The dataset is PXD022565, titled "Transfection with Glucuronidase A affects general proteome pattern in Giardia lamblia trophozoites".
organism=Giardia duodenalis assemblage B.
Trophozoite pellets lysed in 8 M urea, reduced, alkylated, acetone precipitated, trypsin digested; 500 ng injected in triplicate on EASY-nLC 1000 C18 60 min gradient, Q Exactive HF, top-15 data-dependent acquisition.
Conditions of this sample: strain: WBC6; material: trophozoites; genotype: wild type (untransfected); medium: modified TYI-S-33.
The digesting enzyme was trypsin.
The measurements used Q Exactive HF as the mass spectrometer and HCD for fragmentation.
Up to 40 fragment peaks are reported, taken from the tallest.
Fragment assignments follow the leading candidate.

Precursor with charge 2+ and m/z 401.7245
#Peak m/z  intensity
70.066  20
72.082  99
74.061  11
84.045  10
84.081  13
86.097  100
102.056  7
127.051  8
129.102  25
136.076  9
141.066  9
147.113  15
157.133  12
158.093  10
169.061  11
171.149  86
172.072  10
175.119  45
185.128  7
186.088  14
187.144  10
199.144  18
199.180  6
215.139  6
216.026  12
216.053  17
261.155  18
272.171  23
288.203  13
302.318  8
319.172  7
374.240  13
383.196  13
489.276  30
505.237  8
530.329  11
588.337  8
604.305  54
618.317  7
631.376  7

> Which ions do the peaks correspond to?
{"72.082": "immonium V", "86.097": "immonium L/I", "158.093": "y1-17", "171.149": "a2", "175.119": "y1", "199.144": "b2", "319.172": "y3", "489.276": "y5", "604.305": "y6"}

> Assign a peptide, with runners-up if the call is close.
  VVDGIGSR (98%)

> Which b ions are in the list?
b2.

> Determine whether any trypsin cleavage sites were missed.
Count: 0.